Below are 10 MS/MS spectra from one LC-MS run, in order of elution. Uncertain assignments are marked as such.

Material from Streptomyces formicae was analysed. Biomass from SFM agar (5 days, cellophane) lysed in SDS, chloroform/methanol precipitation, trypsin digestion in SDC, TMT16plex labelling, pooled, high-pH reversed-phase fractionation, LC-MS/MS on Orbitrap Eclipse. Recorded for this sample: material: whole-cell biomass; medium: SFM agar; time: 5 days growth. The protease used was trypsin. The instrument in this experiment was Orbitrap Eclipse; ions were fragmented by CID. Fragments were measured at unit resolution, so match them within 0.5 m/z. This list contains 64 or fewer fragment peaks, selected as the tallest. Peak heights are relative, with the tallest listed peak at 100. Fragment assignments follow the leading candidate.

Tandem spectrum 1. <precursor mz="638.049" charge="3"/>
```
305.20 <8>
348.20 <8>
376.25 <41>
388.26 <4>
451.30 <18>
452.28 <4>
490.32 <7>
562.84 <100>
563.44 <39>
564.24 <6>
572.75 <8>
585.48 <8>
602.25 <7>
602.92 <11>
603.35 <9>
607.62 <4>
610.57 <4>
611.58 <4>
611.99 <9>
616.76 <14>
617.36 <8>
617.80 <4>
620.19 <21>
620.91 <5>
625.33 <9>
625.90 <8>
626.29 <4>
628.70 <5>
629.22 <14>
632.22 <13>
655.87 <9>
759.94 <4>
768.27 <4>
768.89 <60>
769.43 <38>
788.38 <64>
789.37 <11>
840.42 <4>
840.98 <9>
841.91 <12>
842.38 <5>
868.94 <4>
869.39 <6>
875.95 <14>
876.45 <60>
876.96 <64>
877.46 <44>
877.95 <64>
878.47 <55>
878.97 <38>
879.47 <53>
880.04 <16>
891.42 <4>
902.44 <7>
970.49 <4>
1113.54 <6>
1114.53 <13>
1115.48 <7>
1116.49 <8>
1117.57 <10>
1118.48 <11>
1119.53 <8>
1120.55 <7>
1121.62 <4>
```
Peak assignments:
y1: 451.30
y5^2+: 562.84
y6^2+: 620.19
y7^2+: 655.87
y9^2+: 768.89
b1: 376.25
b3: 602.25
b5: 788.38
y3-H2O: 617.36
a1: 348.20
precursor-H2O^3+: 632.22
y1 M+1: 452.28
b5 M+1: 789.37
Plausible peptides:
1. [TMTpro]-APEADGK[TMTpro]PSK[TMTpro], 98%
Calculated mass: 1911.1247 Da
Bond coverage: 5 of 9
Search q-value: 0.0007
Protein match: Putative lipoprotein (KY5_3735, A0A291QBB2)
Protein positions: 181-190
Protein's organism: Streptomyces formicae

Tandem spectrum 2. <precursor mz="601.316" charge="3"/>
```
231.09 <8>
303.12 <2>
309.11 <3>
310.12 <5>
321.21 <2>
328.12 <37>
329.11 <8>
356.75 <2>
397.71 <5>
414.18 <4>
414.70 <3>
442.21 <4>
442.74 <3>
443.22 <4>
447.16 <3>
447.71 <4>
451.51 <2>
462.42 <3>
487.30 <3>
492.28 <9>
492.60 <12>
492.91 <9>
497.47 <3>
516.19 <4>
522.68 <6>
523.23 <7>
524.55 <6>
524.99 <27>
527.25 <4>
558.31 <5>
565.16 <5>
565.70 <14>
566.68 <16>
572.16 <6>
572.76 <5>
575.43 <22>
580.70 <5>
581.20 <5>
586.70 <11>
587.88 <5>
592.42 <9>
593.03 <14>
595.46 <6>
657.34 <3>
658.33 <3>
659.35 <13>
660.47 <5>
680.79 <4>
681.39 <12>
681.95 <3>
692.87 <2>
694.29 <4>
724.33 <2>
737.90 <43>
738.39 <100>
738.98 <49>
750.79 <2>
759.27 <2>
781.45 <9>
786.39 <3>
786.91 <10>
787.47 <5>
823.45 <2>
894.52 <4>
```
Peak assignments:
y3: 303.12
y5: 487.30
y6: 558.31
y7: 659.35
b1: 442.21
y7 M+1: 660.47
Plausible peptides:
1. [TMTpro]-HAGAADGC[Carbamidomethyl]VTAALGAR, 90%
Calculated mass: 1800.9226 Da
Bond coverage: 5 of 15
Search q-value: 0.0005
Protein match: Putative lipoprotein (KY5_3557, A0A291QAS8)
Protein positions: 181-196
Protein's organism: Streptomyces formicae

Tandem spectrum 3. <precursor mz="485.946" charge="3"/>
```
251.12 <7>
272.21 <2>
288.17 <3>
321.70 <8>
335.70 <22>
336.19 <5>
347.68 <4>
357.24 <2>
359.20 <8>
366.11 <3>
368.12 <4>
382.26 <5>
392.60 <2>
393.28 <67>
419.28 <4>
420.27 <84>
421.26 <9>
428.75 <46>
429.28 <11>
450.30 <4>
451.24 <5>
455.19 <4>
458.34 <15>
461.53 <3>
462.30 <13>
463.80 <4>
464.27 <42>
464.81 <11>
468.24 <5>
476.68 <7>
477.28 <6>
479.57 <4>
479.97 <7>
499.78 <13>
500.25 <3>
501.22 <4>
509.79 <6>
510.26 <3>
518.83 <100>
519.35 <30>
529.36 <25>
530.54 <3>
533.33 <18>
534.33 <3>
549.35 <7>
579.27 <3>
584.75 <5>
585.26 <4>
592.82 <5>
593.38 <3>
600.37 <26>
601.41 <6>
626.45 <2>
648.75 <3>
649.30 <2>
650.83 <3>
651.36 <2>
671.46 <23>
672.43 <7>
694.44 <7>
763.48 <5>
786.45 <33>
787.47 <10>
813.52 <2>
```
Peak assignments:
y2: 288.17
y3: 359.20
y4: 458.34
y5: 529.36
y6: 600.37
y7: 671.46
y8: 786.45
y9^2+: 462.30
y10^2+: 518.83
b1: 420.27
b2: 533.33
b3^2+: 335.70
b4^2+: 393.28
b5^2+: 428.75
b6^2+: 464.27
b7^2+: 499.78
b8^2+: 549.35
b1 M+1: 421.26
y5 M+1: 530.54
b2 M+1: 534.33
y6 M+1: 601.41
y7 M+1: 672.43
y8 M+1: 787.47
Plausible peptides:
1. [TMTpro]-DLHDAAAVALR, 99%
Calculated mass: 1454.8166 Da
Bond coverage: 9 of 10
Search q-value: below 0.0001

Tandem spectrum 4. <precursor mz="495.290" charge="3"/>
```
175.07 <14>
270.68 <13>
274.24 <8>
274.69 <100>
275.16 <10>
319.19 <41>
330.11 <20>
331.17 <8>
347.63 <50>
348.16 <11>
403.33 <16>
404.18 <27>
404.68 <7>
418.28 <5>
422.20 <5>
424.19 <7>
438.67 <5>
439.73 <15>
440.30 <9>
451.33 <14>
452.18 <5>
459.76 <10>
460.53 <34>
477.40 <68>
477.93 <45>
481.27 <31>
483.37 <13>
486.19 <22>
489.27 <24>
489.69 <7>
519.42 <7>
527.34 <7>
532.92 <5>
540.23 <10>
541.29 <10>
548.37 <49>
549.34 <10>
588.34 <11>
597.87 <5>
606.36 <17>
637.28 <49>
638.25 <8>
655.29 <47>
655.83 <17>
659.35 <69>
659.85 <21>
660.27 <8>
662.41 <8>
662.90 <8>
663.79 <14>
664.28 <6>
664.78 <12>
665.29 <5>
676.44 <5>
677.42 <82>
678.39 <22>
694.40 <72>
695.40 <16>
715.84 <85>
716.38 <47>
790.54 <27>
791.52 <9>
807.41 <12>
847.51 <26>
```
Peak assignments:
y1: 175.07
y3: 403.33
y4: 540.23
y4^2+: 270.68
y5: 637.28
y5^2+: 319.19
y6: 694.40
y6^2+: 347.63
y7: 807.41
y7^2+: 404.18
y8^2+: 439.73
y9^2+: 483.37
b2: 519.42
b3: 606.36
b4: 677.42
b5: 790.54
b6: 847.51
b6^2+: 424.19
b8^2+: 541.29
b9^2+: 597.87
b10^2+: 655.29
y6-H2O: 676.44
b3-H2O: 588.34
b4-H2O: 659.35
precursor-H2O^3+: 489.27
y5 M+1: 638.25
b4 M+1: 678.39
y6 M+1: 695.40
b5 M+1: 791.52
Plausible peptides:
1. [TMTpro]-TLSALGPHLDR, 99%
Calculated mass: 1482.8479 Da
Bond coverage: 9 of 10
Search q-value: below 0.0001
Protein match: Putative DNA-binding protein (KY5_3644, A0A291QAL0)
Protein positions: 428-438
Protein's organism: Streptomyces formicae

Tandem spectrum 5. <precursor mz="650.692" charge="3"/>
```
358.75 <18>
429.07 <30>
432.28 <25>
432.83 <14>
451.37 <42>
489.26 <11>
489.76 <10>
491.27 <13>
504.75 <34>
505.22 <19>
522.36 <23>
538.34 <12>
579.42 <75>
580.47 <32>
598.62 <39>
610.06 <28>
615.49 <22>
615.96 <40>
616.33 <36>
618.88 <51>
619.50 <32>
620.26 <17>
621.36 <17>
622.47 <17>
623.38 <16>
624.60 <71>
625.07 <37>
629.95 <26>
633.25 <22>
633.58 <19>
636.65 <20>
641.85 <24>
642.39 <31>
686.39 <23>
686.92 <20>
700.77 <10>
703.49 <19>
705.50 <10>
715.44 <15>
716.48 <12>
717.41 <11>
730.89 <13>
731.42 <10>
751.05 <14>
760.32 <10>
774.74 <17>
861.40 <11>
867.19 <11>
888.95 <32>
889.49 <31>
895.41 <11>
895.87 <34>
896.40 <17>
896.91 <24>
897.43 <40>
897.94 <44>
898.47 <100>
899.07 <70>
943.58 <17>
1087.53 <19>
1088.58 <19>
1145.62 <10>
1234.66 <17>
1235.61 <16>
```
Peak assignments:
y1: 451.37
y2: 522.36
y3: 579.42
y4^2+: 358.75
y5^2+: 432.28
y6^2+: 489.76
y9^2+: 624.60
y11^2+: 730.89
b2: 491.27
b4: 703.49
b5: 760.32
b8: 1087.53
b9: 1234.66
b10^2+: 686.39
y3 M+1: 580.47
b9 M+1: 1235.61
Plausible peptides:
1. [TMTpro]-ADLVGPDDFHGAK[TMTpro], 99%
Calculated mass: 1949.0504 Da
Bond coverage: 9 of 12
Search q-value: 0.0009
Protein match: Adenine/guanine phosphoribosyltransferase-related PRPP-binding proteins (KY5_2437c, A0A291Q7H8)
Protein positions: 672-684
Protein's organism: Streptomyces formicae

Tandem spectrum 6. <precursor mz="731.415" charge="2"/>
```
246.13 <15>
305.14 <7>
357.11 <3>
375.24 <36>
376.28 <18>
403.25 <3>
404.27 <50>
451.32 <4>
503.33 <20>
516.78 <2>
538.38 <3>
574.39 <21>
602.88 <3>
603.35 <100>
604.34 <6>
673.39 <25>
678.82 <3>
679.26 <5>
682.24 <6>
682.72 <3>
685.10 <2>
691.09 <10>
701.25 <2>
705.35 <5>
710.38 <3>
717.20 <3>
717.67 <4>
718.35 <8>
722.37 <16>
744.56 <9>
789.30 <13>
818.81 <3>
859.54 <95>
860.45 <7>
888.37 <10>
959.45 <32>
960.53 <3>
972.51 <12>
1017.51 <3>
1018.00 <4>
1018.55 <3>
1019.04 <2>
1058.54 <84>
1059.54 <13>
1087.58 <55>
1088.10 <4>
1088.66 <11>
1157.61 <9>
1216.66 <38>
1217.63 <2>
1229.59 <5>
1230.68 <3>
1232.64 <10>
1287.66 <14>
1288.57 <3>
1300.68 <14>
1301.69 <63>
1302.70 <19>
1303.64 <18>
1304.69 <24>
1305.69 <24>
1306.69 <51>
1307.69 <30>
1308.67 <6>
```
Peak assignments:
y2: 246.13
y3: 375.24
y5: 603.35
y6: 718.35
y7: 789.30
y8: 888.37
y9: 959.45
y10: 1058.54
b1: 404.27
b2: 503.33
b3: 574.39
b4: 673.39
b5: 744.56
b6: 859.54
b7: 972.51
b8: 1087.58
b9: 1216.66
b10: 1287.66
y3-H2O: 357.11
y6-NH3: 701.25
precursor-H2O^2+: 722.37
y5 M+1: 604.34
b6 M+1: 860.45
y9 M+1: 960.53
y10 M+1: 1059.54
b9 M+1: 1217.63
b10 M+1: 1288.57
Plausible peptides:
1. [TMTpro]-VVAVADLDEAR, 99%
Calculated mass: 1460.8159 Da
Bond coverage: 10 of 10
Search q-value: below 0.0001
Protein match: NADH-dependent dehydrogenase (KY5_0820, A0A291Q2V0)
Protein positions: 32-42
Protein's organism: Streptomyces formicae

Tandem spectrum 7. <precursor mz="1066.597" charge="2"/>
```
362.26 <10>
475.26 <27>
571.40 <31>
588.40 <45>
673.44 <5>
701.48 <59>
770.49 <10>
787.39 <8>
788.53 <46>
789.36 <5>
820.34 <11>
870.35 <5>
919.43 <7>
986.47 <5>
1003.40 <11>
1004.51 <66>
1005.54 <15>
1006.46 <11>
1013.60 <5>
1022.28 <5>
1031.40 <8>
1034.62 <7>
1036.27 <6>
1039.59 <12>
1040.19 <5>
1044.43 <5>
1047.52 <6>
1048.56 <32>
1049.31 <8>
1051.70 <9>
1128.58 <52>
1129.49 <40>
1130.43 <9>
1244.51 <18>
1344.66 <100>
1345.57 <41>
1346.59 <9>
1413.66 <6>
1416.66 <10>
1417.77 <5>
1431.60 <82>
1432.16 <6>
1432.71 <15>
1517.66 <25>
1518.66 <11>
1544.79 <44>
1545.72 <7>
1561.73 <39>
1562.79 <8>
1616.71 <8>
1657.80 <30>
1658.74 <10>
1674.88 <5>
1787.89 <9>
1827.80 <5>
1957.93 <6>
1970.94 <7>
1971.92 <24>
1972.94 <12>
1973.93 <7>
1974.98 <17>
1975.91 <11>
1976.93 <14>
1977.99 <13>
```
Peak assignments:
y5: 571.40
y10: 1004.51
y13: 1344.66
y14: 1431.60
y15: 1544.79
y16: 1657.80
b1: 362.26
b2: 475.26
b3: 588.40
b4: 701.48
b5: 788.53
b7: 1013.60
b8: 1128.58
b13: 1561.73
b14: 1674.88
b15: 1787.89
b17: 1957.93
y10-H2O: 986.47
y14-H2O: 1413.66
y16-H2O^2+: 820.34
b5-H2O: 770.49
b16-NH3: 1827.80
a4: 673.44
b5 M+1: 789.36
y10 M+1: 1005.54
b8 M+1: 1129.49
y13 M+1: 1345.57
y15 M+1: 1545.72
b13 M+1: 1562.79
y16 M+1: 1658.74
Plausible peptides:
1. [TMTpro]-GILLSPQDSSSGDLIGLR, 99%
Calculated mass: 2131.1809 Da
Bond coverage: 11 of 17
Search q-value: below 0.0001
Protein match: FtsK/SpoIIIE family protein, putative EssC component of Type VII secretion system (KY5_4642c, A0A291QD03)
Protein positions: 1530-1547
Protein's organism: Streptomyces formicae

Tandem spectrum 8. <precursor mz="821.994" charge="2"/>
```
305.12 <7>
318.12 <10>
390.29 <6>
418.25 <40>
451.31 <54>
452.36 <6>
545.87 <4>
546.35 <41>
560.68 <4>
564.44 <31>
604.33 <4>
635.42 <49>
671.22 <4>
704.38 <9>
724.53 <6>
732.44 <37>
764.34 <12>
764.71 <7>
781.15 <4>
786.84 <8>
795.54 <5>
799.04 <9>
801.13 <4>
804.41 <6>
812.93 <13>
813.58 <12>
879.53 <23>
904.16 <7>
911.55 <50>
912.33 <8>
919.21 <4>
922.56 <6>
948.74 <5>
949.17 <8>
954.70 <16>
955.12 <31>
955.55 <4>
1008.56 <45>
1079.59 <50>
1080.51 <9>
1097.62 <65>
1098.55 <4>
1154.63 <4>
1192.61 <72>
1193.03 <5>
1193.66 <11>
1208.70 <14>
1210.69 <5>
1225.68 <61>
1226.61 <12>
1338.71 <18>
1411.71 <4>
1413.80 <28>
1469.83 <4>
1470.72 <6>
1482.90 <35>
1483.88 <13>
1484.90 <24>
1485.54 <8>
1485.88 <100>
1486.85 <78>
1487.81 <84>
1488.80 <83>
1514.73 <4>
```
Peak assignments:
y1: 451.31
y2: 564.44
y3: 635.42
y4: 764.34
y5: 911.55
y6: 1097.62
y7: 1225.68
b1: 418.25
b2: 546.35
b3: 732.44
b4: 879.53
b5: 1008.56
b6: 1079.59
b7: 1192.61
y7-NH3: 1208.70
y7-H2O^2+: 604.33
a1: 390.29
a3: 704.38
precursor-H2O^2+: 812.93
y1 M+1: 452.36
b6 M+1: 1080.51
y6 M+1: 1098.55
y7 M+1: 1226.61
Plausible peptides:
1. [TMTpro]-LQWFEALK[TMTpro], 99%
Calculated mass: 1641.9740 Da
Bond coverage: 7 of 7
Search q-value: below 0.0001
Protein match: Exodeoxyribonuclease III (KY5_6655, A0A291QJP9)
Protein positions: 124-131
Protein's organism: Streptomyces formicae

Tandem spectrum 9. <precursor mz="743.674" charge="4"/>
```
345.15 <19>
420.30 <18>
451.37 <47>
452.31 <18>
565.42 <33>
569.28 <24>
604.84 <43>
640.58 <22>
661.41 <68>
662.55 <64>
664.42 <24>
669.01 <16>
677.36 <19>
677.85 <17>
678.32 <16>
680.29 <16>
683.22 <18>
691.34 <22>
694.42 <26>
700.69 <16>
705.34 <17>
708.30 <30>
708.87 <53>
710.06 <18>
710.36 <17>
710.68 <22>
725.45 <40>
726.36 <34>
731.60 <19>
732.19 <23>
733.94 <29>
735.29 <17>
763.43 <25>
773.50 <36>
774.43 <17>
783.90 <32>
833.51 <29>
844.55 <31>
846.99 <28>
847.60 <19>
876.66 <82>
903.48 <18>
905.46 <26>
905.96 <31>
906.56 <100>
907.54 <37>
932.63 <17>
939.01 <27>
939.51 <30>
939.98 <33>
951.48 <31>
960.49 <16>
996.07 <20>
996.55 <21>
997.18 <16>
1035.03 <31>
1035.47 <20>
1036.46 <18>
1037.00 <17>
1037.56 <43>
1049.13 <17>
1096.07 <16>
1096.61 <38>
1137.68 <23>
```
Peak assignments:
y3: 345.15
y7: 725.45
y11^2+: 604.84
y12^2+: 640.58
y16^2+: 833.51
y18^2+: 951.48
y21^3+: 733.94
b5: 773.50
b14^2+: 846.99
b16^2+: 939.98
b17^2+: 996.55
b23^3+: 876.66
b5 M+1: 774.43
Plausible peptides:
1. [TMTpro]-RGPTGTVPVHATTLADLVRPPADGLR, 90%
Calculated mass: 2970.6688 Da
Bond coverage: 9 of 25
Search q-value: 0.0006
Protein match: Outer membrane protein romA (KY5_7159, A0A291QKX1)
Protein positions: 72-97
Protein's organism: Streptomyces formicae

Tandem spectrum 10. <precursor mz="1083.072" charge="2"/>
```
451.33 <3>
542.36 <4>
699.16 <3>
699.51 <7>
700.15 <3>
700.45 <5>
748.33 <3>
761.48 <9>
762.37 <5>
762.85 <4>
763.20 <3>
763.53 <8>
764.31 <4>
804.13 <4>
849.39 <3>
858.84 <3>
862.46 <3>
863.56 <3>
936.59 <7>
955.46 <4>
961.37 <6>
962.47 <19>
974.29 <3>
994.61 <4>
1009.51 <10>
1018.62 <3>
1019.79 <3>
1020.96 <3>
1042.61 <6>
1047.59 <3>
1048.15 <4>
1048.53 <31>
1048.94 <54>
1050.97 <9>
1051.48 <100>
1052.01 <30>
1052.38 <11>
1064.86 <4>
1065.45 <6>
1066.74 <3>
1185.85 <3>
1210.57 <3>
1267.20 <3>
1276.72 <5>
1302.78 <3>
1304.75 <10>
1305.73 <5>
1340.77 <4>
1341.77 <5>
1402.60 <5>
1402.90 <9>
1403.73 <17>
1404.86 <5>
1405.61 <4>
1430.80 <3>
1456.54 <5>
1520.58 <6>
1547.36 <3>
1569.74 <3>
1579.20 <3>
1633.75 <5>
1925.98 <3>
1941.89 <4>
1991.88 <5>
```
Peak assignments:
y6: 763.53
y7: 862.46
b4: 761.48
b10: 1402.90
b4 M+1: 762.37
Plausible peptides:
1. [TMTpro]-LDLDVWTGVVPSWM[Oxidation]AR, 80%
2. [TMTpro]-TARQTFEAMVERHAGR via the M+1 peak, 5%
Different peptides fit this precursor.